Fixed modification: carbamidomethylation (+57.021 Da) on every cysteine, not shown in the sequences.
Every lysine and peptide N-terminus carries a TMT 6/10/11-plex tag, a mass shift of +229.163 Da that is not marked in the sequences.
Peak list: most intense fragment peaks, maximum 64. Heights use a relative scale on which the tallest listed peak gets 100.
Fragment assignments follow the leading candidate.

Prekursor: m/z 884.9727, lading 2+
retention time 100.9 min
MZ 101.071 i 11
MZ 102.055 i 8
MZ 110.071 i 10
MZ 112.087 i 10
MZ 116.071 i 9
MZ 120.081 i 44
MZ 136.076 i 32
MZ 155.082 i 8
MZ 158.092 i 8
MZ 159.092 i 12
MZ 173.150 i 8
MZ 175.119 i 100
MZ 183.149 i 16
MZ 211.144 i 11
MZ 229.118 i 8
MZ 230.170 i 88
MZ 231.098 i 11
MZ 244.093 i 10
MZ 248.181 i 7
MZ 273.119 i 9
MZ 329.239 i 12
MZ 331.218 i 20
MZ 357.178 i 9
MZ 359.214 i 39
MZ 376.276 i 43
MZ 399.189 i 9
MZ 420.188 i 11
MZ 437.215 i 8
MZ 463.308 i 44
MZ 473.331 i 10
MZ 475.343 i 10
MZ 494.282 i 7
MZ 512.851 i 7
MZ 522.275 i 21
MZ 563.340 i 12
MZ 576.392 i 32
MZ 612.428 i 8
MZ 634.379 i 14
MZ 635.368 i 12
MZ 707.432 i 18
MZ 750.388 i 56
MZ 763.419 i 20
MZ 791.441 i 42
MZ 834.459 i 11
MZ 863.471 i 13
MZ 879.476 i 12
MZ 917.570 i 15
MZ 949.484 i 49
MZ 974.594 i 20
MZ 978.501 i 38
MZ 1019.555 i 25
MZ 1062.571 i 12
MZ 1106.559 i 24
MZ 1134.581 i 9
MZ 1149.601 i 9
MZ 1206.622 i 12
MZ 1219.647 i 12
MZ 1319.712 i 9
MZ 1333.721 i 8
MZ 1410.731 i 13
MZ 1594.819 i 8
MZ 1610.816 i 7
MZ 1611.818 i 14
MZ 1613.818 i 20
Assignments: y(1) +R = 175.119; y(3) +FD = 437.215; y(6) +QLI = 791.441; y(8) +ID = 1019.555; y(9) +D = 1134.581; y(11) +YL = 1410.731; b(1) +E = 359.214; b(2) +Y = 522.275; b(4) +LD = 750.388; b(5) +I = 863.471; b(6) +D = 978.501; b(7) +Q = 1106.559; b(8) +L = 1219.647; b(11) +IFD = 1594.819; y(1)-NH3 = 158.092; y(2)-NH3 = 273.119; y(3)-NH3 = 420.188; a(1) = 331.218; a(2) = 494.282; internal LD = 229.118; internal DQ = 244.093; internal IDQ = 357.178; Imm-Q = 101.071; Imm-E = 102.055; Imm-R-NH3 = 112.087; Imm-F = 120.081; Imm-Y = 136.076; tag ion = 230.170
Match: EYLDIDQLIFDR (99%)
Modifications: only the fixed ones
Monoisotopic mass: 1767.9246 Da
Precursor error: +3.5 ppm
Intensity explained: 56%
Bonds covered: 10 of 11
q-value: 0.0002
Neutral mass: 1767.931 Da
Probably mixed in: VFSAEADLSGITEEGPLMLSK [z=3] - y(1) = 376.276; y(2) = 463.308; b(3) = 563.340; y(3) = 576.392; b(4) = 634.379; y(4) = 707.432; b(5) = 763.419; b(6) = 834.459; y(6) = 917.570; b(7) = 949.484; y(7) = 974.594; b(8) = 1062.571; b(9) = 1149.601; b(10) = 1206.622; b(11) = 1319.712; y(10) = 1333.721

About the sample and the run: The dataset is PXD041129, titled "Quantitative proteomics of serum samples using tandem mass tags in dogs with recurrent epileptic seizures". The analysed material came from Canis lupus. Serum proteomes of dogs were compared across four groups: healthy controls, idiopathic epilepsy with antiepileptic medication, idiopathic epilepsy without medication, and structural epilepsy. Samples were labeled with TMT six-plex and pooled with an internal standard. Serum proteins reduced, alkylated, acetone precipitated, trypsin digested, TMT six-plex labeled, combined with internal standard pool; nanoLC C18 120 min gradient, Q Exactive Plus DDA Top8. Sample conditions: material: serum. Protease: trypsin.